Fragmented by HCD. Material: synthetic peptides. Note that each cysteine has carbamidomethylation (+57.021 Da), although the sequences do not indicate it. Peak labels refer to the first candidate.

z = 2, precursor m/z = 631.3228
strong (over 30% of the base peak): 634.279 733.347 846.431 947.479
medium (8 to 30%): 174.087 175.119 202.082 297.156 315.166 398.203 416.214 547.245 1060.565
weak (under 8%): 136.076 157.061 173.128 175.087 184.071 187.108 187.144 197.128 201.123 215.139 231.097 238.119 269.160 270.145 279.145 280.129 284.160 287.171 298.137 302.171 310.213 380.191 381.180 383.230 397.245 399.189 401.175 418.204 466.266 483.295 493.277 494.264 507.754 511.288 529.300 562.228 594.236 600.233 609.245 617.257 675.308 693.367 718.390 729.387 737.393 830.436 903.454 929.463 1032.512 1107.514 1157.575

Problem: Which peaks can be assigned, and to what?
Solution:
173.128	internal SI-CO
174.087	a2
175.119	y1
184.071	b2-H2O
187.108	internal VS
187.144	internal IT-CO
197.128	internal IT-H2O
201.123	internal SI
202.082	b2
215.139	internal IT
284.160	internal SIT-H2O
287.171	a3
297.156	b3-H2O
298.137	b3-NH3
302.171	internal SIT
315.166	b3
398.203	b4-H2O
399.189	b4-NH3
401.175	y3-NH3
416.214	b4
418.204	y3
511.288	b5-H2O
529.300	b5
547.245	y4
617.257	y5-NH3
634.279	y5
733.347	y6
846.431	y7
929.463	y8-H2O
947.479	y8
1060.565	y9

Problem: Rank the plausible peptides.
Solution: NSITLVSEQDR
Assignment confidence: almost certain, 99%

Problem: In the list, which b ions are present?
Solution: b2, b3, b4 and b5.

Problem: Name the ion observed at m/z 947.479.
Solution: m/z 947.479 is due to y8, that is, the last 8 residues (TLVSEQDR), charge 1+.

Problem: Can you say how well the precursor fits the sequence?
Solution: Taking 631.3228 as the calculated m/z, the error equals 0.0 ppm.